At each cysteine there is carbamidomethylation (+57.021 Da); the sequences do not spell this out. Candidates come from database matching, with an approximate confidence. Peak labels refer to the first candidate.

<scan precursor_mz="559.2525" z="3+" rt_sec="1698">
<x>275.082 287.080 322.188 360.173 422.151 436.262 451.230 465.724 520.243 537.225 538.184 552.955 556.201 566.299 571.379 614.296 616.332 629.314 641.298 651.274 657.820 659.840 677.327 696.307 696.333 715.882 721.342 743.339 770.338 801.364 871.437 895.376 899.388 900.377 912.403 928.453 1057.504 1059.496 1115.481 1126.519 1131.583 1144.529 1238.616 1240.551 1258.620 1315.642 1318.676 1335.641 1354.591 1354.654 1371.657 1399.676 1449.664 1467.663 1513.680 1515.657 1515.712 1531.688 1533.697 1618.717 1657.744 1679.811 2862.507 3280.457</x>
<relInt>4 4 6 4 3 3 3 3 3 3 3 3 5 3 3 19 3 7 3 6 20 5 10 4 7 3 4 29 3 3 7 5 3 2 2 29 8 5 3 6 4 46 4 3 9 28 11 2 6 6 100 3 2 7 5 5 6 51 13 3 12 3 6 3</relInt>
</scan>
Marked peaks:
- y12, 1371.657
- y13, 1531.688
- y9, 1144.529
- y5, 743.339
- y7, 928.453
- y11++, 657.820
- y4, 614.296
- y12-H2O++, 677.327
- y8, 1057.504
- y6, 871.437
- y10++, 629.314
- y2, 322.188
- y9-H2O, 1126.519
- y13-H2O, 1513.680
- int(CGG), 275.082
- b3-H2O, 287.080
- y3, 451.230
- y8-H2O++, 520.243
- y14, 1618.717
Proposed peptide: GSCGGLSEGKEYEFR
Reliability: secure
Modified residues: only the fixed ones; Calculated mass: 1674.7308 Da; Matched intensity: 62%; Cleavages seen: 13 of 14; Residues the ladder does not order: F14-R15

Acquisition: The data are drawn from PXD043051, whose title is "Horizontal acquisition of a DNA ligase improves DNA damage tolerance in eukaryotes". The sample was sourced from Adineta vaga. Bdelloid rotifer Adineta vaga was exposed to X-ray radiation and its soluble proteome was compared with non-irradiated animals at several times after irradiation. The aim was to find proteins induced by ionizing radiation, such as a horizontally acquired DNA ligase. The sample: material: whole animal soluble protein extract. Proteins were cut into peptides with trypsin. Mass spectrometer: timsTOF Pro.